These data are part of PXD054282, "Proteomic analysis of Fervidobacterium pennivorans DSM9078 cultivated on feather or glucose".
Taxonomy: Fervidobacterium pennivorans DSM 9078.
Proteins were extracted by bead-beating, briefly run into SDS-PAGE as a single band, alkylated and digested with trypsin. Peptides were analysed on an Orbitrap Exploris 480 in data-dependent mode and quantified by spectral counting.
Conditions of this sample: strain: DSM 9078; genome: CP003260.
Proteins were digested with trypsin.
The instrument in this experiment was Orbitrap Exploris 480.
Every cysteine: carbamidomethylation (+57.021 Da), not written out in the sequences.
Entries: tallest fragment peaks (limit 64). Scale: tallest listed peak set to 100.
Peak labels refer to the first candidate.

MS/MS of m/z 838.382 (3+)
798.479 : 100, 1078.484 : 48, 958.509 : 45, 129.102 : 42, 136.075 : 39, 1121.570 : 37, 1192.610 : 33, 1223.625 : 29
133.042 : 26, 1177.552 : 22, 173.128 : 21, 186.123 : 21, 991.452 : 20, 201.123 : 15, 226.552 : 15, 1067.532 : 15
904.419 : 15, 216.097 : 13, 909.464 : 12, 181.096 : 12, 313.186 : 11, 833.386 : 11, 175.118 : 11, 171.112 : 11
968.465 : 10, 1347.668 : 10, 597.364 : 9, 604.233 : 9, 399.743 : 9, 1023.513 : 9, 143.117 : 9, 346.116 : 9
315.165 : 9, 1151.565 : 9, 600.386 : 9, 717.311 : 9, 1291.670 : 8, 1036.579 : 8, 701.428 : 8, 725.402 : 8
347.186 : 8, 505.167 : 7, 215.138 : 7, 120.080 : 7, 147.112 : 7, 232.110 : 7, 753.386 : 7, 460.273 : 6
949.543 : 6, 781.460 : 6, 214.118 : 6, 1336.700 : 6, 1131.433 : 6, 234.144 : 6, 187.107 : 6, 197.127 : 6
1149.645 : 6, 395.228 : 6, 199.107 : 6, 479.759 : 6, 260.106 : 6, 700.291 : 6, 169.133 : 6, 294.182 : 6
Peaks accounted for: {"y1 +R": 175.12, "y6": 600.39, "y7 +T": 701.43, "y8 +P": 798.48, "y8^2": 399.74, "y9 +C": 958.51, "y9^2": 479.76, "y10 +Y": 1121.57, "y11 +A": 1192.61, "y12 +V": 1291.67, "b2 +NT": 216.10, "b4 +EC": 505.17, "b5 +V": 604.23, "b6 +L": 717.31, "y8-NH3": 781.46, "b6-NH3": 700.29, "int(GALA)": 313.19, "int(CGQ)": 346.12, "immonium C(cam)": 133.04, "immonium Y": 136.08}
First choice: NTECVLCGQCVAYCPTGALAIR, 99%
PTMs: only the fixed ones
Monoisotopic mass: 2512.1331 Da
Bonds covered: 12 of 21
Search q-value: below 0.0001